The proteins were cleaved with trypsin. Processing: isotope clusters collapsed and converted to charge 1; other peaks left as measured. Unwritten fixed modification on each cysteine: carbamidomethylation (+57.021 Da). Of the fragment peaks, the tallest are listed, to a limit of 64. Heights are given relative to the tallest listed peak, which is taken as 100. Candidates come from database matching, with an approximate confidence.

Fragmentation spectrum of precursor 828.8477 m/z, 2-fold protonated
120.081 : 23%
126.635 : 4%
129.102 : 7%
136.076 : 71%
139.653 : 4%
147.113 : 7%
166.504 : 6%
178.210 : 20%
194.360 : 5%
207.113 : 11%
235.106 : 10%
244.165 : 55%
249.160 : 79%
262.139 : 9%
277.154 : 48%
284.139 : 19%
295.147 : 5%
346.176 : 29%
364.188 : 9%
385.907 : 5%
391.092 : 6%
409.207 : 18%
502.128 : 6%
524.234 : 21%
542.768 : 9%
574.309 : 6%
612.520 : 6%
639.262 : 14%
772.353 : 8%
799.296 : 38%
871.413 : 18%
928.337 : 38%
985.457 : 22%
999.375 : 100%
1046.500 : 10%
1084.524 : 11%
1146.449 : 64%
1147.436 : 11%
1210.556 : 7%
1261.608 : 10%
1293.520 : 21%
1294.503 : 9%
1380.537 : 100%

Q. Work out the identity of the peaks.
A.
  147.113 y(1)
  262.139 y(2)
  409.207 y(3)
  524.234 y(4)
  639.262 y(5)
  799.296 y(6)
  928.337 y(7)
  999.375 y(8)
  1146.449 y(9)
  1293.520 y(10)
  1380.537 y(11)
  277.154 b(2)
  364.188 b(3)
  129.102 y(1)-H2O
  346.176 b(3)-H2O
  249.160 a(2)
  207.113 SF-CO internal
  235.106 SF internal
  391.092 CDD internal
  120.081 immonium F
  136.076 immonium Y

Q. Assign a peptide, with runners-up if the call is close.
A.
* LYSFFAECDDFDK, 99%